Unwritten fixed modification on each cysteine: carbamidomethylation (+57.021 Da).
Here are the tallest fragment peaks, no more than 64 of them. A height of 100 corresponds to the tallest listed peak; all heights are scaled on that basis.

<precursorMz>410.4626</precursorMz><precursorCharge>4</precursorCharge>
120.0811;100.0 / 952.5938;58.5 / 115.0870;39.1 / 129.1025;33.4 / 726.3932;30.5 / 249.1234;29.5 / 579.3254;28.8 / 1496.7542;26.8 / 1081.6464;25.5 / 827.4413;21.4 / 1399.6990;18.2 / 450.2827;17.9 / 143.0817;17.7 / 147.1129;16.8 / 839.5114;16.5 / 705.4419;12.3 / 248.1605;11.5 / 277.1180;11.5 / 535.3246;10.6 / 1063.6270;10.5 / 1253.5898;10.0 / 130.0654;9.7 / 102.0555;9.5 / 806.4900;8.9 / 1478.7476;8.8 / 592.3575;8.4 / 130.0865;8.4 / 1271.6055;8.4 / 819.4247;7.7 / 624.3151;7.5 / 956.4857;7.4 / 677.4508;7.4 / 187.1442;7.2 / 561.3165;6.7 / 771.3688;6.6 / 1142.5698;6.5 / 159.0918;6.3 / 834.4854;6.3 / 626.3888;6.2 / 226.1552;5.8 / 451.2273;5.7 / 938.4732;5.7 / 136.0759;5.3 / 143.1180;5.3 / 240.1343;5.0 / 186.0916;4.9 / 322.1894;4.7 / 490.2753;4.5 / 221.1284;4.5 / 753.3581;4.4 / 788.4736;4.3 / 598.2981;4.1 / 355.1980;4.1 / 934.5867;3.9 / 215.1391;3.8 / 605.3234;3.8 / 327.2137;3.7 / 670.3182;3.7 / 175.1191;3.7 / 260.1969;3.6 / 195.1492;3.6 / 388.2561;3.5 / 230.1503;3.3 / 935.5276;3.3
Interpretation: AAPKEWETFEFRK (prob. 99%)
PTMs: none
Chemical formula: C77H111N19O21
Calculated mass: 1637.8202 Da
Matched intensity: 63%
Cleavages seen: 10 of 12
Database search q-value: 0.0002
Stretches of unproven order: F11-R12
Peak identities: imm. E 102.0555, a2 115.0870, imm. F 120.0811, y1-H2O 129.1025, y1-NH3 130.0865, b2 143.0817, y1 147.1129, imm. W 159.0918, internal TF-CO 221.1284, internal PK 226.1552, b3 240.1343, internal TF 249.1234, internal FE 277.1180, internal PKE 355.1980, y3 450.2827, y4-H2O 561.3165, y4 579.3254, internal PKEWE 670.3182, y5 726.3932, internal PKEWET 771.3688, y6 827.4413, y7-H2O 938.4732, y7 956.4857, y8 1142.5698, y9-H2O 1253.5898, y9 1271.6055, y10 1399.6990, y11-H2O 1478.7476, y11 1496.7542

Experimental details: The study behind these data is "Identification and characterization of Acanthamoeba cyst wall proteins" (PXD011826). organism=Acanthamoeba castellanii str. Neff. Conditions of this sample: strain: Neff; material: purified mature cyst walls. Digestion of the proteins employed trypsin.